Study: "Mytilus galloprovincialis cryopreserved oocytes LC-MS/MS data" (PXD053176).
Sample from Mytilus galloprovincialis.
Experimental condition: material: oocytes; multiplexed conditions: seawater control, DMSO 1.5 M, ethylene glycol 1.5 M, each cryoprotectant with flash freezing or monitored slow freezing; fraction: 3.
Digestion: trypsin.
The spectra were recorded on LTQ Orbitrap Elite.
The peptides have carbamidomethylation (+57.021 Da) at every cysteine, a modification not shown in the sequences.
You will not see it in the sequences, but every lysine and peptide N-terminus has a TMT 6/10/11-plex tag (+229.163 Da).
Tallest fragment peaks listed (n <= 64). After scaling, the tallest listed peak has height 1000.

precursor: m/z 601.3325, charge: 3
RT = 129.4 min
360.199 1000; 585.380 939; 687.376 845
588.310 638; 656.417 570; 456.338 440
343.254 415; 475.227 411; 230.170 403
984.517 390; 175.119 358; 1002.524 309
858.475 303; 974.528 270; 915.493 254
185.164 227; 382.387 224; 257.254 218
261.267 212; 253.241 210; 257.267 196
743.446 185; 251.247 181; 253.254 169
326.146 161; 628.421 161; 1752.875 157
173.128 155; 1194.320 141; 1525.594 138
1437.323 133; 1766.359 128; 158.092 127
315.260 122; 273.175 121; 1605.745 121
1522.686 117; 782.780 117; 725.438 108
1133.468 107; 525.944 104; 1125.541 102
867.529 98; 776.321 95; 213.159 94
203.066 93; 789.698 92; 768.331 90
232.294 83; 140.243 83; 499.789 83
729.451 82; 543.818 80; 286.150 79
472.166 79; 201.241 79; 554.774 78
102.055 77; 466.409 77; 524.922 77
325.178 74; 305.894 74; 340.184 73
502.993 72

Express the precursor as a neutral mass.
That works out to 1800.976 Da: (m/z − 1.00728) × 3.

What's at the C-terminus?
R, arginine.

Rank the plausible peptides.
LIEASDGSIVIDGQR
Assignment confidence: 99%

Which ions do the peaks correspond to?
360.199  y3
585.380  b3
687.376  y6
588.310  y5
656.417  b4
456.338  b2
343.254  b1
475.227  y4
230.170  cleaved tag
984.517  b8-H2O
175.119  y1
1002.524  b8
858.475  b6
974.528  a8
915.493  b7
185.164  int. IV-CO
743.446  b5
628.421  a4
158.092  y1-NH3
315.260  a1
725.438  b5-H2O
213.159  int. IV
203.066  int. SD
286.150  y2-NH3
102.055  imm(E)